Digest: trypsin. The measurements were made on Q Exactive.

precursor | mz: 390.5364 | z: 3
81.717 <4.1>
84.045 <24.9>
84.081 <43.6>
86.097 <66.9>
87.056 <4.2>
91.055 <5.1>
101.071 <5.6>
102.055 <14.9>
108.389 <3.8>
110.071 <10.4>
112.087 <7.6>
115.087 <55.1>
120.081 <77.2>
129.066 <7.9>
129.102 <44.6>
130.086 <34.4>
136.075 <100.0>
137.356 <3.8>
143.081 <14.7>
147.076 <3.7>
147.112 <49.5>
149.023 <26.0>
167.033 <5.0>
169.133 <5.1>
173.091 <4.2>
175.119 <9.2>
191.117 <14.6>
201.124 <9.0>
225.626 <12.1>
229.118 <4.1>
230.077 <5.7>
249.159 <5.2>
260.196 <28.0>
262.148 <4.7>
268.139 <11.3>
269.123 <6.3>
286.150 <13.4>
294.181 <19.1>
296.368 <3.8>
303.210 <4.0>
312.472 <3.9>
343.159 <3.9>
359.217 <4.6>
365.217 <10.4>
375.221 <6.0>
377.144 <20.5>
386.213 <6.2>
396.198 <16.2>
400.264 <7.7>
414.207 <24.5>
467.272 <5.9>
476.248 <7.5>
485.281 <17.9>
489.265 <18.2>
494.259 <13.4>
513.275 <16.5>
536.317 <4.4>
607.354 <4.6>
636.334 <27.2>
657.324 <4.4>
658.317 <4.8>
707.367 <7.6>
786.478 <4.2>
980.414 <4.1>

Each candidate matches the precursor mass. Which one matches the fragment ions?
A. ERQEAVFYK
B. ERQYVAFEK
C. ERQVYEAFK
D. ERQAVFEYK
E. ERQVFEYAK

Answer C: ERQVYEAFK. The b and y ions that match come to 3 for A, 4 for B, 8 for C, 3 for D and 5 for E.

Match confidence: firm
Fragment ions: 84.05 = E-H2O immonium, 84.08 = K-NH3 immonium, 101.07 = Q immonium, 102.06 = a1, 112.09 = R-NH3 immonium, 120.08 = F immonium, 129.10 = y1-H2O, 130.09 = y1-NH3, 136.08 = Y immonium, 147.11 = y1, 268.14 = b2-H2O, 269.12 = b2-NH3, 286.15 = b2, 294.18 = y2, 365.22 = y3, 386.21 = a3, 396.20 = b3-H2O, 414.21 = b3, 476.25 = y4-H2O, 485.28 = a4, 494.26 = y4, 513.28 = b4, 657.32 = y5